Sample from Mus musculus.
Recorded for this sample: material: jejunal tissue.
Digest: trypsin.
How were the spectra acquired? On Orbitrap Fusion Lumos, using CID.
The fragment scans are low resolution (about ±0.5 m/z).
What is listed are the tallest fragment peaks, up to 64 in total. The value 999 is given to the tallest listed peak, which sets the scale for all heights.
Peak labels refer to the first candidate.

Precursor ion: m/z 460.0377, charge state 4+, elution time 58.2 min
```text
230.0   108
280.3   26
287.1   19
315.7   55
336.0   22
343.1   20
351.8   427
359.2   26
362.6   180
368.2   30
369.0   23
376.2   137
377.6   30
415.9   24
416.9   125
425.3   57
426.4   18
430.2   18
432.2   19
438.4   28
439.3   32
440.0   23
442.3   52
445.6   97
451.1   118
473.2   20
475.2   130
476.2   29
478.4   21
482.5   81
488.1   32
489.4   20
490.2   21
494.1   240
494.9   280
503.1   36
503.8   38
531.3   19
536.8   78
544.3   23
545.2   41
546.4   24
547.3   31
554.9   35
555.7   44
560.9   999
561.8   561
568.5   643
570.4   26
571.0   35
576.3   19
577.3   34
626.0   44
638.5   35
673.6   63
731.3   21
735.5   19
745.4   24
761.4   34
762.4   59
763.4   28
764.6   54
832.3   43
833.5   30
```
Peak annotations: y1 +K(+229.16) 376.2; y2 +V 475.2; y4 +PY 735.5; y5 2+ +P 416.9; y6 2+ +R 494.9; y7 2+ +F 568.5; b2 2+ +(+229.16)-K(+229.16)D 351.8; y2 iso1 476.2
Sequences that fit: {"(+229.16)-K(+229.16)DFRPPYVK(+229.16)": "99%"}
Molecular formula: C79[13C]12H144N17[15N]3O19; Matched intensity: 31%; Cleavages seen: 6 of 8; Source protein: Pyrethroid hydrolase Ces2e (Ces2e, Q8BK48); Residues: 446-454; Species: Mus musculus; Termini: one end was not made by the enzyme; Residues whose order the peaks leave open: K1-D2, P6-Y7